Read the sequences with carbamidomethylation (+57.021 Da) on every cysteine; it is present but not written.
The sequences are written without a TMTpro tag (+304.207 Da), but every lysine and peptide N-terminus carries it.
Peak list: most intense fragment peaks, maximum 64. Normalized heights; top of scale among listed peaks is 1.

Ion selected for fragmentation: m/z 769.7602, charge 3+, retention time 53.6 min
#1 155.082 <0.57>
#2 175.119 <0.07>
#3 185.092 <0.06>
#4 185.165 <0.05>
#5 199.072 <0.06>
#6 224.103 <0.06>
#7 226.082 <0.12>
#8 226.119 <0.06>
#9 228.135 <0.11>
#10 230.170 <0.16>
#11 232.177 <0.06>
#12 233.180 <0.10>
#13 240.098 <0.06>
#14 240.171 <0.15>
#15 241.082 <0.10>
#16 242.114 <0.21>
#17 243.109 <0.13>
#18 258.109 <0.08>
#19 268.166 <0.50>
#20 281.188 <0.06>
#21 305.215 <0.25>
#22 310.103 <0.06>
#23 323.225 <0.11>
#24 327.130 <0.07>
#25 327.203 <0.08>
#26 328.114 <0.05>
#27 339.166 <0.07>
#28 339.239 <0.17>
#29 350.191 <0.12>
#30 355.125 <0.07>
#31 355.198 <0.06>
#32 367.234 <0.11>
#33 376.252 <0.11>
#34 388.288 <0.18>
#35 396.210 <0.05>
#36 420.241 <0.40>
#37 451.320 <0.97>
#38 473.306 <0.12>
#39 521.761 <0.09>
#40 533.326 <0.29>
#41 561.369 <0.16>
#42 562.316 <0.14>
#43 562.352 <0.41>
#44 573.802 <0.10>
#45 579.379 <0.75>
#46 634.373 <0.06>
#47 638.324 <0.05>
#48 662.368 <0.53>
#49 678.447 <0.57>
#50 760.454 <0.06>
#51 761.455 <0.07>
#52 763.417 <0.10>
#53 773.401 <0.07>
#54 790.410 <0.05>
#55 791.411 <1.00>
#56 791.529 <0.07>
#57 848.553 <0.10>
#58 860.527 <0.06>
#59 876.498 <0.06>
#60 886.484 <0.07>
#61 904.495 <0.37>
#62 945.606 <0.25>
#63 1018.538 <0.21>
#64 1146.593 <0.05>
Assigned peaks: 155.082 = int(PG), 185.092 = int(SP), 224.103 = int(SPG-H2O), 228.135 = int(LN), 240.098 = int(QE-H2O), 242.114 = int(SPG), 243.109 = int(NQ), 258.109 = int(QE), 268.166 = int(PGL), 305.215 = tag ion, 355.198 = int(SPGL), 367.234 = int(PGLV), 420.241 = b1, 451.320 = y1, 473.306 = y6²⁺, 533.326 = b2, 561.369 = y2-H2O, 562.352 = y2-NH3, 579.379 = y2, 634.373 = a3, 662.368 = b3, 678.447 = y3, 763.417 = a4, 773.401 = b4-H2O, 791.411 = b4, 791.529 = y4, 848.553 = y5, 876.498 = a5, 886.484 = b5-H2O, 904.495 = b5, 945.606 = y6, 1018.538 = b6, 1146.593 = b7
Match: DLEELNQESPGLVQK (confidence 0.99)
Calculated mass: 2306.2615 Da; Precursor mass error: -1.2 ppm; Matched intensity: 76%; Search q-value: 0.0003; Observed mass: 2306.259 Da; Residues whose order the peaks leave open: E8-S9

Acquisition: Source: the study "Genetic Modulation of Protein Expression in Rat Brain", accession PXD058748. The specimen is from Rattus norvegicus. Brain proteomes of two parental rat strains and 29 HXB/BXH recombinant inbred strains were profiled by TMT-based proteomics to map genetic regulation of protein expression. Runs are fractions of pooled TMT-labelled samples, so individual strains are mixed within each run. Conditions of this sample: material: whole brain. Digestion of the proteins employed trypsin. The peptide ions were fragmented by HCD; the mass spectrometer was Orbitrap Fusion.